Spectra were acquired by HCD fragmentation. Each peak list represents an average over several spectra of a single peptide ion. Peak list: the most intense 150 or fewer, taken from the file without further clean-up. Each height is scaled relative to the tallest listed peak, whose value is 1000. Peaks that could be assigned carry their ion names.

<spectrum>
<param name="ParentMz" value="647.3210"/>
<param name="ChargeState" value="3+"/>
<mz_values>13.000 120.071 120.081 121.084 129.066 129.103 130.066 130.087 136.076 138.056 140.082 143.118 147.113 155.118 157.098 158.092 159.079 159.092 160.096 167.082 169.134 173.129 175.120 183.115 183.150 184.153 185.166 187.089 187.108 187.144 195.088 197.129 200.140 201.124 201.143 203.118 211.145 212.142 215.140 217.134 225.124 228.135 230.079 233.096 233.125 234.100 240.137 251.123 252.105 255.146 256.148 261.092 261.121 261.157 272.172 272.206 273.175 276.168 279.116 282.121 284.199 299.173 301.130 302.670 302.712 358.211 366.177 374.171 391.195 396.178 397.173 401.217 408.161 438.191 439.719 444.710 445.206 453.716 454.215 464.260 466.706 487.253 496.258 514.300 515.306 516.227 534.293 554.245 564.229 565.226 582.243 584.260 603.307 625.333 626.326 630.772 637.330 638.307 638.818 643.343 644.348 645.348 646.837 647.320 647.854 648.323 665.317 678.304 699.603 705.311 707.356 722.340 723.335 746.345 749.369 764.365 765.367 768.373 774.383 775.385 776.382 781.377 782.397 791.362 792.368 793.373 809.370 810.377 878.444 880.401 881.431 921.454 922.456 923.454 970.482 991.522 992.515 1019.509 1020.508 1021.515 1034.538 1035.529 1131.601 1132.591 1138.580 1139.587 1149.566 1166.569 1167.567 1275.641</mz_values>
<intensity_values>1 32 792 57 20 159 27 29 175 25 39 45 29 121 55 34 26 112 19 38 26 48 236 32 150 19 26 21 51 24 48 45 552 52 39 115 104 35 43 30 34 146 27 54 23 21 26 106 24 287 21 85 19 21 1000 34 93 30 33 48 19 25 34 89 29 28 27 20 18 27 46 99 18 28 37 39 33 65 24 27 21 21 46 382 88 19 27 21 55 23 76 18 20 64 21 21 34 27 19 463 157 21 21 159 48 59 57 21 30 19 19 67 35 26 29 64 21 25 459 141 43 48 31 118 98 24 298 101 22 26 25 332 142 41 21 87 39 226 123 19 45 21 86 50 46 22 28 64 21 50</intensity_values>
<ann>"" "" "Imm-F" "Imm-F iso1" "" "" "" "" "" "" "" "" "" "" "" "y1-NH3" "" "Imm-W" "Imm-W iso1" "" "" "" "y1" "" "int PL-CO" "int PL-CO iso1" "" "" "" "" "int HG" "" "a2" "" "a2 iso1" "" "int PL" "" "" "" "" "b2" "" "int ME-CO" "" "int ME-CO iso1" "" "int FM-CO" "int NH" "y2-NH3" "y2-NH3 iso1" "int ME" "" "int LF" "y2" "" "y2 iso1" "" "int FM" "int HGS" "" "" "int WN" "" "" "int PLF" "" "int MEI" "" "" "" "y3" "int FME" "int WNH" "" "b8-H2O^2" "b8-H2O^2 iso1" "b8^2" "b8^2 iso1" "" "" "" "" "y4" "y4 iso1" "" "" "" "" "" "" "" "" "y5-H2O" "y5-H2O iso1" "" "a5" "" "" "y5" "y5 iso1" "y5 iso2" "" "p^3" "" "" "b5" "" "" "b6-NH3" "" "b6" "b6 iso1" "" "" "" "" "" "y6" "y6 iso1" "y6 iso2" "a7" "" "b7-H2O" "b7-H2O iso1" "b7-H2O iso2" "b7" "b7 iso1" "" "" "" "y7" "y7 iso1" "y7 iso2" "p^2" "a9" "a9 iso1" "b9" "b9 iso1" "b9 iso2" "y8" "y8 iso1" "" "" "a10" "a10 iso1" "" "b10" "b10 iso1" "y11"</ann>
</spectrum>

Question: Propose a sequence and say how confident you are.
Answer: (cam)-GIWNHGSPLFMEIEPR, probability 90%; or GIWNH(cam)GSPLFMEIEPR, probability 5%